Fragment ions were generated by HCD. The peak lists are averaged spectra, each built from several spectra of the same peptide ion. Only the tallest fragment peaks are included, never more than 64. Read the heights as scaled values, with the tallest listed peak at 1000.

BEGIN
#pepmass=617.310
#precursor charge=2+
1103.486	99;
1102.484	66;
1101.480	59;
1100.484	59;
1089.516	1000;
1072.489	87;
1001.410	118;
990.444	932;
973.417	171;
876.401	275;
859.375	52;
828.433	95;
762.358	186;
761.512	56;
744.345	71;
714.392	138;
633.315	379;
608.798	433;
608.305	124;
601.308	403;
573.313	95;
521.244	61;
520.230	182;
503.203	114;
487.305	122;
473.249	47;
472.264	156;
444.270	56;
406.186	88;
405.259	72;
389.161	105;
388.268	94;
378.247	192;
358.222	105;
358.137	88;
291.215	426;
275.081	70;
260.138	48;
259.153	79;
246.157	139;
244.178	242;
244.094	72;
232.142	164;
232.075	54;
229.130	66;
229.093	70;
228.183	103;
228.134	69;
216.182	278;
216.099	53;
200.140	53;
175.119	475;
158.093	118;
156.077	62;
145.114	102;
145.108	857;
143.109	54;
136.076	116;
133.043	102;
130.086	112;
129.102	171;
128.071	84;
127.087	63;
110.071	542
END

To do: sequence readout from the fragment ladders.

The precursor has m/z 617.310 and charge 2+, which gives a neutral mass of 1232.605 Da.

The y series is read from the C-terminus and starts from water plus a proton (19.018):
y1 175.119: +156.101 = R
y2 246.157: +71.038 = A
y ion 406.186: +160.029 = a gap that fits C + G (order open)
y ion 520.230: +114.044 = N
y ion 633.315: +113.085 = L/I
y ion 762.358: +129.043 = E
y ion 876.401: +114.043 = N
y ion 990.444: +114.043 = N
From the final y ion to the whole peptide (MH+): 243.17 = V with the terminal +144.10

We read the b series from the N-terminus, starting from a proton (1.007):
b1 244.178: +243.171 = V with the terminal +144.10
b2 358.222: +114.044 = N
b3 472.264: +114.042 = N
b4 601.308: +129.044 = E
b5 714.392: +113.084 = L/I
b6 828.433: +114.041 = N
Remainder from the last b ion to MH+ minus water: 387.17 = an unread stretch

Sequence with mass gaps: [+144.1021]-VNNELN[160.029]AR. L is written for L/I.

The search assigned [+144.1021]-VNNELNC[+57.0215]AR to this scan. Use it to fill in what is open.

160.029: C[+57.0215], 160.031 by calculation
Calculated mass 1232.605 Da; observed 1232.605 Da.

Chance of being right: 0.99
Identified fragments: {"imm. C(cam)": 133.04, "intact tag": 145.11, "y(1)-NH3": 158.09, "y(1)": 175.12, "internal LN-CO": 200.14, "internal NE-CO": 216.10, "a(1)": 216.18, "internal LN": 228.13, "internal NN": 229.09, "y(2)-NH3": 229.13, "internal C[+57.0215]A": 232.08, "internal NE": 244.09, "b(1)": 244.18, "y(2)": 246.16, "internal NC[+57.0215]": 275.08, "internal NNE": 358.14, "b(2)": 358.22, "y(3)-NH3": 389.16, "y(3)": 406.19, "a(3)": 444.27, "b(3)": 472.26, "y(4)-NH3": 503.20, "y(4)": 520.23, "a(4)": 573.31, "b(4)": 601.31, "prec-H2O^2": 608.31, "prec-NH3^2": 608.80, "y(5)": 633.32, "b(5)": 714.39, "y(6)-H2O": 744.35, "y(6)": 762.36, "b(6)": 828.43, "y(7)-NH3": 859.38, "y(7)": 876.40, "y(8)-NH3": 973.42, "y(8)": 990.44}